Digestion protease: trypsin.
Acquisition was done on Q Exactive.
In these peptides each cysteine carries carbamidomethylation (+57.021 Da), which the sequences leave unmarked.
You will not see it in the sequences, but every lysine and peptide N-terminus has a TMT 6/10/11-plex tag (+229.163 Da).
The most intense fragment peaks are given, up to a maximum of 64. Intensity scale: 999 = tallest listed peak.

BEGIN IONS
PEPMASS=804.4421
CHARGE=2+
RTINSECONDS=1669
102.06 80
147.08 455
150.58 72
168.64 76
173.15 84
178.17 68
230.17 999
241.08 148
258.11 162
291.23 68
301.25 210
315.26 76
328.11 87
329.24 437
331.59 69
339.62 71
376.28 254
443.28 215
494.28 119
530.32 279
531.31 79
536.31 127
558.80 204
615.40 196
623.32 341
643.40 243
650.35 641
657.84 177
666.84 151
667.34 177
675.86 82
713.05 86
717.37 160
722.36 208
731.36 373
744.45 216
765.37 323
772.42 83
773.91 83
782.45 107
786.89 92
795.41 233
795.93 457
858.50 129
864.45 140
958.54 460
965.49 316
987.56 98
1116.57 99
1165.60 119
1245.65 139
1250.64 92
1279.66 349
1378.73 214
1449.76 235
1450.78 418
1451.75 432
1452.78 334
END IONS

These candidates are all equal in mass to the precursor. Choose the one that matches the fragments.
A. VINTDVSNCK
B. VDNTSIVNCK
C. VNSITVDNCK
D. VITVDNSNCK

C: VNSITVDNCK. b and y ion matches: 6 for A, 6 for B, 14 for C and 6 for D.

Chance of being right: 99%
Peak annotations:
230.17  intact tag
301.25  a1
329.24  b1
376.28  y1
443.28  b2
530.32  b3
536.31  y2
615.40  a4
643.40  b4
650.35  y3
744.45  b5
765.37  y4
795.93  p-NH3++
864.45  y5
958.54  b7
965.49  y6
1165.60  y8
1279.66  y9